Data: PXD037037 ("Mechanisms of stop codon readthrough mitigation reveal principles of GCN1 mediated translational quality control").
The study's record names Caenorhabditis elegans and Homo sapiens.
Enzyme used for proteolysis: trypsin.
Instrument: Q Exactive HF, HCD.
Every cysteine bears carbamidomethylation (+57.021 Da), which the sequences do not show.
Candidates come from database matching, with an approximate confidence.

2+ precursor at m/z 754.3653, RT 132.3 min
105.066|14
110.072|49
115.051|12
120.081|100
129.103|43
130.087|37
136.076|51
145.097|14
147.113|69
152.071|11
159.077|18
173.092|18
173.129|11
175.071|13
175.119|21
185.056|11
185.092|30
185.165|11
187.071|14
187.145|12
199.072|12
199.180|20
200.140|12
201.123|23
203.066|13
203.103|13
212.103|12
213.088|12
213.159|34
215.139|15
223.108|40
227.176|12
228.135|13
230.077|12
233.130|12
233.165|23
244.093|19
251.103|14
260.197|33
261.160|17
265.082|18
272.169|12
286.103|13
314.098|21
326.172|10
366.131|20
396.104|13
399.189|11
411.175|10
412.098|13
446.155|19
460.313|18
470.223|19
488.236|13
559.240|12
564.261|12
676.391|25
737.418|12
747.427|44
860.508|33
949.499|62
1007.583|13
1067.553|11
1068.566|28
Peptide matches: {"DSENLPDLSSFGVK": 0.90}
Modified residues: none
Molecular formula: C65H102N16O25
Calculated mass: 1506.7202 Da
Precursor error: -2.8 ppm
Bonds covered: 5 of 13
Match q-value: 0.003
Taxon: Caenorhabditis elegans
Observed mass: 1506.716 Da
Stretches of unproven order: D1-S2, E3-N4, P6-D7, L8-V13
Annotation: immonium F at 120.081, y1-H2O at 129.103, y1-NH3 at 130.087, y1 at 147.113, a2 at 175.071, b2-H2O at 185.056, b2 at 203.066, b3-H2O at 314.098, internal LPD at 326.172, b4 at 446.155, b5 at 559.240, y7 at 737.418, y9 at 949.499